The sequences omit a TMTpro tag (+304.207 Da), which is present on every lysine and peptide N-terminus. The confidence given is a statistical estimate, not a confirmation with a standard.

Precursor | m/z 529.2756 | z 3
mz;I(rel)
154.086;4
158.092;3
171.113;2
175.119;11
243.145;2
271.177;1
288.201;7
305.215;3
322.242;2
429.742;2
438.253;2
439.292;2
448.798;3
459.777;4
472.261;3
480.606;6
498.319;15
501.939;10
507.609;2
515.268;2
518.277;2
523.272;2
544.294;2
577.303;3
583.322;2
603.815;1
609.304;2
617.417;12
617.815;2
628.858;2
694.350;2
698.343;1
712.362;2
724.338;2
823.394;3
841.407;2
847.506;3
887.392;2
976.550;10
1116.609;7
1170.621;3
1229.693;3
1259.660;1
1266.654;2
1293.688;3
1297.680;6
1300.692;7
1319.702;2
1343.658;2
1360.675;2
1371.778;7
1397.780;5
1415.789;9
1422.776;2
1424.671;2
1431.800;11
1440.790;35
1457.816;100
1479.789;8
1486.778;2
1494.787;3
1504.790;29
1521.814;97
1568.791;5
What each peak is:
* 617.417 = b2
* 175.119 = y1
* 288.201 = y2
* 158.092 = y1-NH3
* 305.215 = intact tag
* 438.253 = b4 2+
* 518.277 = y4-CH4SO
* 523.272 = parent-H2O 3+
* 429.742 = b4-NH3 2+
* 271.177 = y2-NH3
Top hit: RREEEM(+15.99)M(+15.99)IR (90%)
Error: +0.8 ppm
Backbone bonds with an ion: 4 of 8
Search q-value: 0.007
Protein: Splicing factor, proline- and glutamine-rich (Sfpq, Q8VIJ6)
Location: 565-573
Precursor neutral mass: 1584.805 Da
Stretches of unproven order: R1-R2, E5-M7

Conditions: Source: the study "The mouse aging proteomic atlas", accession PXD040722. The sample was taken from Mus musculus. Sample details: strain: C57BL/6J; genotype: wild type; mixed in run: ages 6, 15, 24 and 30 months. Protein cleavage by trypsin. Spectra from Orbitrap Fusion Lumos.